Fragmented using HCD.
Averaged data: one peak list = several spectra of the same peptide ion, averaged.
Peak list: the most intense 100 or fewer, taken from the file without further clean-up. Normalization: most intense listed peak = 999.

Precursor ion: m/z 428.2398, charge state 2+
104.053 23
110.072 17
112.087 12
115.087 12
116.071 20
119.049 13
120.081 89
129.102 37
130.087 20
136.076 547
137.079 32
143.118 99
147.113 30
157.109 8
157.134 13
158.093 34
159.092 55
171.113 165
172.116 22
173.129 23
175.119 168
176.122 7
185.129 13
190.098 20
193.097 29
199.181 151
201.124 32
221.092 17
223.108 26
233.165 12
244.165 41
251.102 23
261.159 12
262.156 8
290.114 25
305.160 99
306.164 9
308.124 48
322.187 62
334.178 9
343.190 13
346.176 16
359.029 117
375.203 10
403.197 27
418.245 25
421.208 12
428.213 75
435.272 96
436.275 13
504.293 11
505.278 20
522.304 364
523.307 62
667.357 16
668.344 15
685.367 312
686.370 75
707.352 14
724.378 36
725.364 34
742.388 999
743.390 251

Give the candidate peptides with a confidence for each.
IGYSLFR (99%)

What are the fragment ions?
immonium R-NH3: 112.087
immonium F: 120.081
immonium Y: 136.076
immonium Y iso1: 137.079
a(2): 143.118
y(1)-H2O: 157.109
y(1)-NH3: 158.093
b(2): 171.113
b(2) iso1: 172.116
int SL-CO: 173.129
y(1): 175.119
y(1) iso1: 176.122
int GY-CO: 193.097
int SL: 201.124
int GY: 221.092
int YS-CO: 223.108
int LF-CO: 233.165
int YS: 251.102
int LF: 261.159
int GYS-H2O: 290.114
y(2)-NH3: 305.160
y(2)-NH3 iso1: 306.164
int GYS: 308.124
y(2): 322.187
b(3): 334.178
y(5)(2+): 343.190
b(4)-H2O: 403.197
y(3)-NH3: 418.245
b(4): 421.208
y(3): 435.272
y(3) iso1: 436.275
y(4)-H2O: 504.293
y(4)-NH3: 505.278
y(4): 522.304
y(4) iso1: 523.307
y(5)-H2O: 667.357
y(5)-NH3: 668.344
y(5): 685.367
y(5) iso1: 686.370
y(6)-H2O: 724.378
y(6)-NH3: 725.364
y(6): 742.388
y(6) iso1: 743.390

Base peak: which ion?
For m/z 742.388, the assignment is y(6): the last 6 residues (GYSLFR), charge 1+.